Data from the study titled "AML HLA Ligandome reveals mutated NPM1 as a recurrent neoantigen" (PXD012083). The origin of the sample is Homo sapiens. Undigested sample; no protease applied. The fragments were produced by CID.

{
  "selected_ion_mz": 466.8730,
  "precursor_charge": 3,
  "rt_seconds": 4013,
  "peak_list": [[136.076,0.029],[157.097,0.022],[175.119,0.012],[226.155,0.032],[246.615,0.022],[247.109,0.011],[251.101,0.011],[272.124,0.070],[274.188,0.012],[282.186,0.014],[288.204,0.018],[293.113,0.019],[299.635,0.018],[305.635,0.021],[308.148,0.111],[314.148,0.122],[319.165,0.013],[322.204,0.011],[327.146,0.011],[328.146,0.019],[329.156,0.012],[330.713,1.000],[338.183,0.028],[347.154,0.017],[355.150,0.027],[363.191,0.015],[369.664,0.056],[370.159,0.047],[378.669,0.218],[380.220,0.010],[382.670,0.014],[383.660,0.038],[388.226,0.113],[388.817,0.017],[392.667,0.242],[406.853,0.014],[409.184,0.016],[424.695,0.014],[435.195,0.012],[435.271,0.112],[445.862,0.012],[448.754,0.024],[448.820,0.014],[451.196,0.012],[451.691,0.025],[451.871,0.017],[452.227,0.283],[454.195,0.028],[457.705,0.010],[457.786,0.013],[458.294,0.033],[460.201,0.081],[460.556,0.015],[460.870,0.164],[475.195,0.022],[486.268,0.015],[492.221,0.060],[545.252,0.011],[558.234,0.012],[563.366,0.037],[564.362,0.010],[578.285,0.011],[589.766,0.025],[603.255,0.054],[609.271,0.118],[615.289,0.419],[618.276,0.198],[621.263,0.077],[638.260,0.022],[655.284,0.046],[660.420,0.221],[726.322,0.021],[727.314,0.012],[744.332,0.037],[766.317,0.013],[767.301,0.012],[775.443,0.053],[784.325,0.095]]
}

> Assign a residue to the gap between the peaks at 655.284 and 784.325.
Between the peaks lies a gap of 129.041, matching glutamate (E), for which the residue mass is 129.043.

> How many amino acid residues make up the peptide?
Its length is 10 residues.

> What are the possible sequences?
YGRDYEYNRY, 0.99

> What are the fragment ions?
{"338.183": "y2", "452.227": "y3", "615.289": "y4", "308.148": "y4++", "744.332": "y5", "589.766": "y8++", "618.276": "y9++", "492.221": "b4", "246.615": "b4++", "655.284": "b5", "328.146": "b5++", "784.325": "b6", "392.667": "b6++", "609.271": "b9++", "435.195": "y3-NH3", "299.635": "y4-NH3++", "726.322": "y5-H2O", "475.195": "b4-NH3", "638.260": "b5-NH3", "766.317": "b6-H2O", "767.301": "b6-NH3", "383.660": "b6-H2O++", "460.870": "parent-H2O+++", "293.113": "int(YE)", "329.156": "int(GRD)", "136.076": "imm(Y)"}